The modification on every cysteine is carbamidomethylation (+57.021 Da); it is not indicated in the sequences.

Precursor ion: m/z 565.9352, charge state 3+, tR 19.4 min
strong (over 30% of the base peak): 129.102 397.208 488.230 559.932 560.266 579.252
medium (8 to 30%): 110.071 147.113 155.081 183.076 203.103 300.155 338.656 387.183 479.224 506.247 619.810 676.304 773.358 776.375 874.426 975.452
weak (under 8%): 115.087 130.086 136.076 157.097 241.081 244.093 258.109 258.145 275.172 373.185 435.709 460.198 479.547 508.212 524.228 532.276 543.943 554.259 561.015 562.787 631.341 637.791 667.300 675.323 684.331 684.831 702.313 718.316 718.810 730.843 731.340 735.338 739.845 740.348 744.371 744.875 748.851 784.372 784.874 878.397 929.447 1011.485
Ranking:
1. QAEENLHDQVQEQK (0.99)
Chemical formula: C69H110N22O28; Cleavages seen: 11 of 13; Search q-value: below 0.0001; Observed mass: 1694.784 Da
Interpreted peaks: Imm-H (110.071); y(1)-H2O (129.102); y(1)-NH3 (130.086); y(1) (147.113); b(2)-NH3 (183.076); y(2)-NH3 (258.145); y(2) (275.172); b(8)-H2O++ (460.198); y(8)++ (506.247); b(9)-H2O++ (524.228); y(4) (532.276); precursor-H2O+++ (559.932); precursor-NH3+++ (560.266); y(9)++ (562.787); y(10)++ (619.810); y(5) (631.341); b(11)-H2O++ (637.791); b(6)-H2O (667.300); y(11)-H2O++ (675.323); y(11)++ (684.331); y(11)++ isotope (684.831); b(12)-H2O++ (702.313); y(12)-H2O++ (739.845); y(12)-H2O++ isotope (740.348); y(12)++ (748.851); y(13)++ (784.372); y(13)++ isotope (784.874); y(7) (874.426); y(8) (1011.485)

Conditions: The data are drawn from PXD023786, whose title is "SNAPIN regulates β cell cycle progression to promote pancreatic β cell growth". The sample comes from Mus musculus. Sample details: strain: Min6; material: pancreatic beta cell line cells; treatment: anti-Flag pull-down; extract: Flag immunoprecipitation eluate. The protease used was trypsin. How were the spectra acquired? On Orbitrap Fusion Lumos, using HCD.